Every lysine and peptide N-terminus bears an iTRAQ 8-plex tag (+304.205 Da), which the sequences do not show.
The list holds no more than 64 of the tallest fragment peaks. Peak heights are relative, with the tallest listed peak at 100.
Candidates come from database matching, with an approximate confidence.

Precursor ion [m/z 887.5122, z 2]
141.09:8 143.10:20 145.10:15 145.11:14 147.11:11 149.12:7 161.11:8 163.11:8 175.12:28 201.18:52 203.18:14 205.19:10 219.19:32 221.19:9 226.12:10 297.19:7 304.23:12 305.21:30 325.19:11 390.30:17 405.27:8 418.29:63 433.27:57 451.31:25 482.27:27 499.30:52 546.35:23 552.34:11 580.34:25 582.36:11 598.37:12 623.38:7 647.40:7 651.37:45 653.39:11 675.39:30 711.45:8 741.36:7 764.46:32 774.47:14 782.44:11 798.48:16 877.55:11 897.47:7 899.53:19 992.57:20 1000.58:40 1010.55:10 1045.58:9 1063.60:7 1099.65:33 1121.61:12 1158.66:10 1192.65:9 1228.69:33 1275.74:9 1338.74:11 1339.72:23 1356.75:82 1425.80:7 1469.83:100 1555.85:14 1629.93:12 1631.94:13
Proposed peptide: IQEVTTSLVPGAVR - 0.90
PTMs: only the fixed ones
Formula: C71[13C]7H136N21[15N]O24
Calculated mass: 1773.0303 Da
Intensity explained: 45%
Backbone bonds with an ion: 10 of 13
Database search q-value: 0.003
Source protein: Resistin (RETN, Q762I5)
Protein positions: 32-45
Organism: Bos taurus
Measured neutral mass: 1773.010 Da
Peak annotations: 175.12 [y1], 499.30 [y5], 598.37 [y6], 711.45 [y7], 798.48 [y8], 899.53 [y9], 1000.58 [y10], 1099.65 [y11], 1228.69 [y12], 1356.75 [y13], 418.29 [b1], 546.35 [b2], 675.39 [b3], 774.47 [b4], 1063.60 [b7], 1275.74 [b9], 482.27 [y5-17], 1338.74 [y13-18], 1339.72 [y13-17], 1045.58 [b7-18], 1158.66 [b8-18], 390.30 [a1], 647.40 [a3], 226.12 [int. PGA], 325.19 [int. VPGA]
Another precursor seems to contribute: QFAILDEAMK, 2+, precursor 887.50. Ions: 451.31 [y1], 580.34 [b2], 582.36 [y2], 651.37 [b3], 653.39 [y3], 764.46 [b4], 782.44 [y4], 877.55 [b5], 897.47 [y5], 992.57 [b6], 1010.55 [y6], 1121.61 [b7], 1192.65 [b8]

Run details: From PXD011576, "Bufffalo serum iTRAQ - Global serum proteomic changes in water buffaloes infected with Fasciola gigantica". Sample source (organism): Bos taurus. Sample details: material: serum; extract: abundant protein depletion (ProteoMiner), tryptic peptides. Protein cleavage by trypsin. Instrument: LTQ Orbitrap, HCD.